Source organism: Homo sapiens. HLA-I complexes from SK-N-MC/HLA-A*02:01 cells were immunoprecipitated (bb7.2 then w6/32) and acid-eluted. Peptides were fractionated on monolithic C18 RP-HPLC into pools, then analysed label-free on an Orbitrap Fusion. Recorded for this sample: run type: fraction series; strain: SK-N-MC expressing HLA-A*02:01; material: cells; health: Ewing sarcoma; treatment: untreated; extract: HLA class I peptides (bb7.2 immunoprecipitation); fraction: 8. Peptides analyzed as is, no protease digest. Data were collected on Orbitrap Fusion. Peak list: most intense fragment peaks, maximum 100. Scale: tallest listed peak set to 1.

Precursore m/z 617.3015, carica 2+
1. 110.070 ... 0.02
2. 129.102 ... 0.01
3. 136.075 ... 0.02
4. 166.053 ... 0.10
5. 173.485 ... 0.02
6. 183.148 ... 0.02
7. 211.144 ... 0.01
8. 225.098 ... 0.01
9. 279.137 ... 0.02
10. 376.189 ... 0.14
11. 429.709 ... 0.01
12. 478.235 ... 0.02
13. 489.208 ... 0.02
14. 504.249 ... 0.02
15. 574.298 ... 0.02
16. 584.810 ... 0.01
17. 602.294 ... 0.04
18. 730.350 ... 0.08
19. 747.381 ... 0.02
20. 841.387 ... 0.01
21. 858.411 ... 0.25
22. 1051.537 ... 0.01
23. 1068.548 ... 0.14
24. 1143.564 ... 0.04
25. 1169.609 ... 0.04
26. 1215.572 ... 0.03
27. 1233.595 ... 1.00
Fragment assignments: imm H at 110.070, imm Y at 136.075, y1 at 166.053, internal-PL-CO at 183.148, internal-PL at 211.144, internal-SH at 225.098, y2 at 279.137, y3 at 376.189, b7^2 at 429.709, b8^2 at 478.235, b4 at 489.208, y4 at 504.249, a5 at 574.298, b5 at 602.294, b6 at 730.350, b7-NH3 at 841.387, b7 at 858.411, b9 at 1068.548, precursor at 1233.595
Putative IDs:
1) YTSHLQQPLM[Oxidation] - 99%
Modified residues: oxidation on M10
Formula: C54H84N14O17S
Calculated monoisotopic mass: 1232.5860 Da
Bond coverage: 6 of 9
Protein: Krueppel-like factor 3 (KLF3, P57682)
Protein's organism: Homo sapiens